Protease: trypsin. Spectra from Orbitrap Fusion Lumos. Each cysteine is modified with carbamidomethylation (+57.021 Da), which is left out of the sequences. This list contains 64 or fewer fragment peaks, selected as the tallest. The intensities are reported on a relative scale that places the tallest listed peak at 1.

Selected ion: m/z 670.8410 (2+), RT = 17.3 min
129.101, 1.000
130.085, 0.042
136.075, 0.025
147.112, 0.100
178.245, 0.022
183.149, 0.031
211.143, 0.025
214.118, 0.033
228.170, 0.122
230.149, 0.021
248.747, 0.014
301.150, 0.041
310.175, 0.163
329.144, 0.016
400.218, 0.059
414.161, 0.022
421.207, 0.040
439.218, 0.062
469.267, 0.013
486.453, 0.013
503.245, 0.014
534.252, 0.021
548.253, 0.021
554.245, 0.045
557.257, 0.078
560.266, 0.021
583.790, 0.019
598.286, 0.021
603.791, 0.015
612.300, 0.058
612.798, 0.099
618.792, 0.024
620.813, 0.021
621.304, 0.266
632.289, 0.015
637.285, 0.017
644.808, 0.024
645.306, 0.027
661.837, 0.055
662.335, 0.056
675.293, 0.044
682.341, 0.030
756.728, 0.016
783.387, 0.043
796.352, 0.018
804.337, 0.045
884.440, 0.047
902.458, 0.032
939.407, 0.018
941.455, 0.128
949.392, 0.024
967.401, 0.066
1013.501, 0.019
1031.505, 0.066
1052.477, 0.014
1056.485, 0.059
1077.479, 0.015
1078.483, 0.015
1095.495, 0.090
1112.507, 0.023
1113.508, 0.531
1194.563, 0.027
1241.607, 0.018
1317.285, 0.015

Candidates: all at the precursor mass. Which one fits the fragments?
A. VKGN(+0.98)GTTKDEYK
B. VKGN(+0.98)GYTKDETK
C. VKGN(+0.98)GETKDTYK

Best fit: A

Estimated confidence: 99%
Matched peaks: y1 147.112; y2 310.175; y3 439.218; y4 554.245; y5 682.341; y6 783.387; y7 884.440; y8 941.455; y9 1056.485; y10 1113.508; y10++ 557.257; y11 1241.607; y11++ 621.304; b2 228.170; b4 400.218; b9 902.458; b10 1031.505; b11 1194.563; y1-H2O 129.101; y1-NH3 130.085; y3-H2O 421.207; y10-H2O 1095.495; y10-H2O++ 548.253; y11-H2O++ 612.300; y11-NH3++ 612.798; b2-NH3 211.143; b10-H2O 1013.501; prec-H2O++ 661.837; prec-NH3++ 662.335; internal-TK 230.149; internal-KGN(+0.98) 301.150; Imm-Y 136.075